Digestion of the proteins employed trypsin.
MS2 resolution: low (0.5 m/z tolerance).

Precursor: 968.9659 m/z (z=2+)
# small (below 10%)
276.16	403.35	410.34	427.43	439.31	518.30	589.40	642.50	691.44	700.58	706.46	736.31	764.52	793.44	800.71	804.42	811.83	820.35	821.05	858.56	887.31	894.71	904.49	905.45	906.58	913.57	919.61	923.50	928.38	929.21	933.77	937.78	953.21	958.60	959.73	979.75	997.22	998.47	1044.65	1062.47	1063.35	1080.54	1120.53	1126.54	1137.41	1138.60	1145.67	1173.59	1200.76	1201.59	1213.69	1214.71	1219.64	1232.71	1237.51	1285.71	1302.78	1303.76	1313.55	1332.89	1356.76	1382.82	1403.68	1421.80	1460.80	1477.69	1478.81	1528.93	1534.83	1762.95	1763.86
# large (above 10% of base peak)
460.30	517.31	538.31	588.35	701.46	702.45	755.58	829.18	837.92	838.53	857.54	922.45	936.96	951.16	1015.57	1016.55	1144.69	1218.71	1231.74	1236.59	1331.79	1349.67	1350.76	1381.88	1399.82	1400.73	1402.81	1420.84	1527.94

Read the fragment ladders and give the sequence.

Precursor m/z 968.9659 at 2+ works out to 1935.917 Da neutral mass.

Reading the y ions from the C-terminus, with water plus a proton (19.018) as the start:
y 403.35: +384.33 = residues left unassigned
y 460.30: +56.95 = G
y 517.31: +57.01 = G
y 588.35: +71.04 = A
y 701.46: +113.11 = L/I
y 857.54: +156.08 = a gap that fits R, or G + V (order open)
y 958.60: +101.06 = T
y 1015.57: +56.97 = G
y 1144.69: +129.12 = E
y 1231.74: +87.05 = S
y 1302.78: +71.04 = A
y 1399.82: +97.04 = P
y 1527.94: +128.12 = K/Q
Subtract the last y ion from the whole peptide (MH+): 408.98 = residues left unassigned

b series | from N-terminus | start H+ (1.007):
b 410.34: +409.33 = residues left unassigned
b 538.31: +127.97 = K/Q
b 706.46: +168.15 = a gap that fits A + P (order open)
b 793.44: +86.98 = S
b 922.45: +129.01 = E
b 1080.54: +158.09 = a gap that fits A + S, or G + T (order open)
b 1137.41: +56.87 = G
b 1236.59: +99.18 = V
b 1349.67: +113.08 = L/I
b 1420.84: +71.17 = A
b 1477.69: +56.85 = G
b 1534.83: +57.14 = G
b 1762.95: +228.12 = a gap that fits D + L/I, or E + V, or M + P, or N + N (order open)
Last b ion to MH+ minus water: 155.96 = R

Combined: <409.33>(K/Q)PASEGTGVLAGG<228.12>R. These steps give only the mass of each gap. L stands for leucine or isoleucine, which have the same mass.

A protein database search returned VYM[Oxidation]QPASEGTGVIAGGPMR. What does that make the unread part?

- VYM[Oxidation]: calculated 409.167, observed 409.33
- PM: calculated 228.093, observed 228.12
Total: 1935.918 Da calculated, 1935.917 Da from the precursor.

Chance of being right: 0.99
Fragment matches: 1399.82 y15; 1015.57 y11; 1400.73 y15 isotope; 588.35 y6; 701.46 y7; 517.31 y5; 922.45 b8; 1231.74 y13; 1349.67 b13; 1527.94 y16; 857.54 y9; 1144.69 y12; 1016.55 y11 isotope; 1420.84 b14; 1331.79 b13-H2O; 829.18 y17-H2O++; 1236.59 b12; 1402.81 b14-H2O; 538.31 b4; 755.58 y16-H2O++; 837.92 y17++; 1218.71 b12-H2O; 1350.76 b13 isotope; 460.30 y4; 702.45 y7 isotope; 1232.71 y13 isotope; 858.56 y9 isotope; 923.50 b8 isotope; 958.60 y10; 410.34 b3; 700.58 y15++; 919.61 y18++; 1421.80 b14 isotope; 518.30 y5 isotope; 1145.67 y12 isotope; 764.52 y16++; 1762.95 b18; 905.45 b8-NH3; 959.73 y10 isotope; 1528.93 y16 isotope; 589.40 y6 isotope; 1332.89 b13-H2O isotope; 706.46 b6; 1126.54 y12-H2O; 1080.54 b10; 1477.69 b15; 1763.86 b18 isotope; 793.44 b7; 1062.47 b10-H2O; 1302.78 y14; 1214.71 y13-NH3; 403.35 y3; 1237.51 b12 isotope; 1063.35 b10-H2O isotope; 906.58 b8-NH3 isotope; 1478.81 b15 isotope; 1285.71 y14-NH3; 1534.83 b16; 1137.41 b11; 1460.80 b15-NH3; 1120.53 b11-NH3; 1213.69 y13-H2O; 904.49 b8-H2O